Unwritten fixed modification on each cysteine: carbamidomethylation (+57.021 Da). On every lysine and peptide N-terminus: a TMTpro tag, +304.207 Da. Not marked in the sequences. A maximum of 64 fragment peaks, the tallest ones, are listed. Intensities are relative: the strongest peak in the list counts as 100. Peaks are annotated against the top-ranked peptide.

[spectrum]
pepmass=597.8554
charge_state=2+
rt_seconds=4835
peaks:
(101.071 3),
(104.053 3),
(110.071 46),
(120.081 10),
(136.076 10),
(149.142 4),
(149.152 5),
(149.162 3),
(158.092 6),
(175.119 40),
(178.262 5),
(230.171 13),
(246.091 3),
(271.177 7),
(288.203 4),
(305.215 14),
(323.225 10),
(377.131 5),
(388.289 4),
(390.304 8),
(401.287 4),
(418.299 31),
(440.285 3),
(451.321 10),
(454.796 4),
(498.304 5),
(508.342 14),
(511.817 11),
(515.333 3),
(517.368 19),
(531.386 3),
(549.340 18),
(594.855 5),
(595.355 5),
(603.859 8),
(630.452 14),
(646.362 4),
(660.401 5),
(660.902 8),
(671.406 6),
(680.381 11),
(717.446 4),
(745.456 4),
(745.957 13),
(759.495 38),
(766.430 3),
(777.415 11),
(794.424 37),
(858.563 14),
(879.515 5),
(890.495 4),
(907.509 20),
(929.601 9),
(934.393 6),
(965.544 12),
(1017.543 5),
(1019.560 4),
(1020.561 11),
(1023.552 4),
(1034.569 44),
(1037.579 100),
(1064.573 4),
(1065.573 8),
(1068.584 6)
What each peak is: imm. M at 104.053 | y1-NH3 at 158.092 | y1 at 175.119 | y2-NH3 at 271.177 | y2 at 288.203 | cleaved tag at 305.215 | internal MMN at 377.131 | a1 at 390.304 | y3 at 401.287 | b1 at 418.299 | y4-NH3 at 498.304 | y4 at 515.333 | b2 at 549.340 | b3 at 680.381 | a4 at 766.430 | y6 at 777.415 | b4 at 794.424 | a5 at 879.515 | b5 at 907.509
Putative peptide: LMMNLLR
P(correct): 99%
Modifications: only the fixed ones
Molecular formula: C46[13C]7H96N12[15N]2O12S2
Bonds covered: 6 of 6
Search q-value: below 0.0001
Neutral mass: 1193.696 Da
Residues whose order the peaks leave open: none

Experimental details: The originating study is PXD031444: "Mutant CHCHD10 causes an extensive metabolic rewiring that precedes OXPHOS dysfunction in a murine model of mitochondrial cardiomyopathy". Species of origin: Mus musculus. Recorded for this sample: material: heart. Proteins were cut into peptides with trypsin. Acquired on Orbitrap Fusion Lumos with HCD.